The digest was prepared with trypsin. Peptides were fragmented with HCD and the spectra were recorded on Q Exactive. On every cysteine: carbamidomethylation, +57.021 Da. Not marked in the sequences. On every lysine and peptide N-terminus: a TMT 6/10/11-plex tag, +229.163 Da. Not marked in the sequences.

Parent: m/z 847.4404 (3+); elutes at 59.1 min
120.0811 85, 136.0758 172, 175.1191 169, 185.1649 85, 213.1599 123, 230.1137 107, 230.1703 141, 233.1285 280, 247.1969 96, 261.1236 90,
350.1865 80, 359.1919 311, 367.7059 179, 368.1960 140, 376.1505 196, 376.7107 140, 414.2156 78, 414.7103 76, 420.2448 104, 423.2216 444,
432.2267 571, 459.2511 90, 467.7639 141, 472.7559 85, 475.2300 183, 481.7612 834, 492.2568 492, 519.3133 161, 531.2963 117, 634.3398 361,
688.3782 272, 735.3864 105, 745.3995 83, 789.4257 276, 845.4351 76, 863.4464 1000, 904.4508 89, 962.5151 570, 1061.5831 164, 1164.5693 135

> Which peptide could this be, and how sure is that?
#1 W[Trp->Kynurenin]VDTQVVLAMPYDTPVPGYR 90%

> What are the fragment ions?
imm(Y) 136.0758
y1 175.1191
internal VL-CO 185.1649
internal VL 213.1599
internal TQ 230.1137
intact tag 230.1703
internal PY-CO 233.1285
internal PY 261.1236
internal PYD 376.1505
b1 420.2448
y4-NH3 475.2300
y4 492.2568
b2 519.3133
b3 634.3398
y6 688.3782
b4 735.3864
y7 789.4257
b5-H2O 845.4351
b5 863.4464
y8 904.4508
b6 962.5151
b7 1061.5831
y10 1164.5693

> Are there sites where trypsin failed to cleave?
It has none.

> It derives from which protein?
Glycogen phosphorylase, muscle form (Pygm, Q9WUB3), residues 216 to 235; the same sequence is also encoded elsewhere (other genes: 1).

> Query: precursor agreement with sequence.
Compared with the calculated m/z (847.4401), the error amounts to +0.4 ppm.

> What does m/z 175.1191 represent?
For m/z 175.1191, the assignment is y1: the last residue (R), charge 1+.